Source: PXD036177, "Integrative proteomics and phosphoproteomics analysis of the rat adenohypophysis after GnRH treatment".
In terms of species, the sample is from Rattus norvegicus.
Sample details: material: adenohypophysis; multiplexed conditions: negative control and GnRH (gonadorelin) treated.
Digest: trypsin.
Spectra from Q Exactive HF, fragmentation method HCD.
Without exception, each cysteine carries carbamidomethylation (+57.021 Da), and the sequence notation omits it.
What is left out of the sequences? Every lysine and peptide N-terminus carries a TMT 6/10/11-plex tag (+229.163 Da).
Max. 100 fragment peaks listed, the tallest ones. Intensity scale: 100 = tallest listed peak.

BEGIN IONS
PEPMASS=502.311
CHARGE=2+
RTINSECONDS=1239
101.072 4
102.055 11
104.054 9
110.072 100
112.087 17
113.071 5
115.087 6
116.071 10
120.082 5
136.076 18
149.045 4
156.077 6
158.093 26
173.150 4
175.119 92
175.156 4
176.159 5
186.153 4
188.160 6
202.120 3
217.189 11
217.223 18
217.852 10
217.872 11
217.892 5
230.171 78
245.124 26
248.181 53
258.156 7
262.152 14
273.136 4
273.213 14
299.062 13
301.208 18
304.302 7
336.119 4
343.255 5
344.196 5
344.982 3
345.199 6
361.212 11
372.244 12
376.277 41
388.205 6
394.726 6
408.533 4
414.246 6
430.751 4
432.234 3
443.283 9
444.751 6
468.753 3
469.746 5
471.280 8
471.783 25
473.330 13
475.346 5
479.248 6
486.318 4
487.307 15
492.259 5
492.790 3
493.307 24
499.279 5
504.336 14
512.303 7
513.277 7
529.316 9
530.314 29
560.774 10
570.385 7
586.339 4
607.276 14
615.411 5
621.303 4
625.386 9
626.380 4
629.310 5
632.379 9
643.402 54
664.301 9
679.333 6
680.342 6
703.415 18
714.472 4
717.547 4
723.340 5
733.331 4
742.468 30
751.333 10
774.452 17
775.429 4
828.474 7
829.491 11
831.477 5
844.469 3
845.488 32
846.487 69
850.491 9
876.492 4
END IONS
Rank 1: AAASLVSR
Est. probability: 99%
Chemical formula: C40[13C]4H79N12[15N]O13; Monoisotopic mass: 1002.6025 Da; Explained intensity: 38%; Measured neutral mass: 1002.607 Da; Residues the ladder does not order: none
Peak assignments:
112.087: imm R-17
158.093: y(1)-17
175.119: y(1)
230.171: cleaved tag
245.124: y(2)-17
262.152: y(2)
273.213: a(1)
301.208: b(1)
344.196: y(3)-17
372.244: b(2)
443.283: b(3)
493.307: precursor-18^2+
512.303: b(4)-18
530.314: b(4)
625.386: b(5)-18
632.379: y(6)
643.402: b(5)
703.415: y(7)
714.472: a(6)
742.468: b(6)
829.491: b(7)